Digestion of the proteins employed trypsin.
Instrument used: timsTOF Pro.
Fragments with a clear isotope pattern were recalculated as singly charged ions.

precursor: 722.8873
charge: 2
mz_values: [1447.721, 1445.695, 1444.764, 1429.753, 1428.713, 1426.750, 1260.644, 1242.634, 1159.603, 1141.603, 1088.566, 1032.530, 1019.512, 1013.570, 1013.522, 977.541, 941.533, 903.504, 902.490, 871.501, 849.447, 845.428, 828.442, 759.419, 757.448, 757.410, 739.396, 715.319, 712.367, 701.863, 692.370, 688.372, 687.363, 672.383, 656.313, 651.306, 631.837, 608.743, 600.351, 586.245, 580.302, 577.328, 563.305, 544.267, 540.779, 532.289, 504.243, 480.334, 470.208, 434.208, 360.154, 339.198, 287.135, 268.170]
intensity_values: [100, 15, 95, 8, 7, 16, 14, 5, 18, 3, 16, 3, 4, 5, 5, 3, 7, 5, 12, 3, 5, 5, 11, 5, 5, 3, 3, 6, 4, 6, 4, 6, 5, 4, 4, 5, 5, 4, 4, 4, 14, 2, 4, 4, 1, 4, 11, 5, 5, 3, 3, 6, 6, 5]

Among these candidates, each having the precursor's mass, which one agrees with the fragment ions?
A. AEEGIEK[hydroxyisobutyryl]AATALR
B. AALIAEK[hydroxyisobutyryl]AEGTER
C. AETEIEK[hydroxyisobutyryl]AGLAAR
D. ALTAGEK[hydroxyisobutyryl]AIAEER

Candidate D. Ion matches (b and y): 1 for A, 2 for B, 2 for C and 12 for D.

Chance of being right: 90%
Labelled peaks:
  268.17 b(3)-H2O
  287.14 y(2)-NH3
  339.20 b(4)-H2O
  504.24 y(4)
  580.30 y(10)(2+)
  687.36 y(12)(2+)
  688.37 y(6)
  739.40 b(7)-H2O
  757.41 b(7)
  828.44 b(8)
  902.49 y(7)
  941.53 b(9)
  1013.52 y(8)-H2O
  1088.57 y(9)
  1141.60 b(11)
  1159.60 y(10)
  1242.63 y(11)-H2O
  1260.64 y(11)
  1444.76 prec